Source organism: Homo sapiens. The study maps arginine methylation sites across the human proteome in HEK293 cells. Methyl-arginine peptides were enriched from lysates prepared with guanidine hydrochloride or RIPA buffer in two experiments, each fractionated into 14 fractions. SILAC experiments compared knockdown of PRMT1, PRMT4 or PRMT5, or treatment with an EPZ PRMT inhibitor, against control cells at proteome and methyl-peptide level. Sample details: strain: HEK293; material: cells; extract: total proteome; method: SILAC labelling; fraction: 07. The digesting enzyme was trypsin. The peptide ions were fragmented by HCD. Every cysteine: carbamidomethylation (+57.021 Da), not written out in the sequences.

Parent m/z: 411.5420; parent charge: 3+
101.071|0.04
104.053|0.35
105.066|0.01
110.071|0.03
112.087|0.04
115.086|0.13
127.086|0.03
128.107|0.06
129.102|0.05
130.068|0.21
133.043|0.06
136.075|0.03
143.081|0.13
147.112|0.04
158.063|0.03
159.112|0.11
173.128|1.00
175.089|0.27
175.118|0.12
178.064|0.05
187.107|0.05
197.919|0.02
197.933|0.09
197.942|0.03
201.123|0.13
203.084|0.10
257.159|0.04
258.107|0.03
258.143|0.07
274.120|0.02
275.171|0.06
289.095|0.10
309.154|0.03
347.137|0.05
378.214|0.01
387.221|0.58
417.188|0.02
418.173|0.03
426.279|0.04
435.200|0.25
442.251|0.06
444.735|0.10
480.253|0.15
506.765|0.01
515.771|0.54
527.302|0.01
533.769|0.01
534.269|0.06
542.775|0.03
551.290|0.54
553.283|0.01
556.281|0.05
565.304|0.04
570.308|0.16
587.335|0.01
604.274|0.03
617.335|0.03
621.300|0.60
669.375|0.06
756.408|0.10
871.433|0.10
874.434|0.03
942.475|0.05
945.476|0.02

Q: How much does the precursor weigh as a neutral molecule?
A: 1231.604 Da, found by subtracting 1.00728 from the m/z and multiplying the difference by 3.

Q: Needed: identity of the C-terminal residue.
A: Residue: arginine (R).

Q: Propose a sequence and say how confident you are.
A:
* MAAADSVQQRR (confident, 99%)

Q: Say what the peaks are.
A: imm(Q) at 101.071, imm(M) at 104.053, imm(R-NH3) at 112.087, internal-AA-CO at 115.086, internal-AA at 143.081, internal-SV-CO at 159.112, a(2) at 175.089, y(1) at 175.118, internal-SV at 187.107, b(2) at 203.084, internal-AAD at 258.107, b(3) at 274.120, y(6)-H2O++ at 378.214, y(6)++ at 387.221, y(3)-NH3 at 442.251, y(7)++ at 444.735, y(8)++ at 480.253, y(9)-H2O++ at 506.765, y(9)++ at 515.771, y(10)-NH3++ at 542.775, y(10)++ at 551.290, y(4)-NH3 at 570.308, y(4) at 587.335, y(5)-NH3 at 669.375, y(6)-NH3 at 756.408, y(7)-NH3 at 871.433, y(8)-NH3 at 942.475

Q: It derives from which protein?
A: Serine/arginine repetitive matrix protein 1 (SRRM1, Q8IYB3), residues 473 to 483.

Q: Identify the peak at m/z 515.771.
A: m/z 515.771, ion y(9)++, the last 9 residues (AADSVQQRR), charge 2+.

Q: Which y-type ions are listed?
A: y1, y4, y6, y7, y8, y9 and y10.

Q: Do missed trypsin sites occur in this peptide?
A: The enzyme failed to cut after R10, giving a count of 1.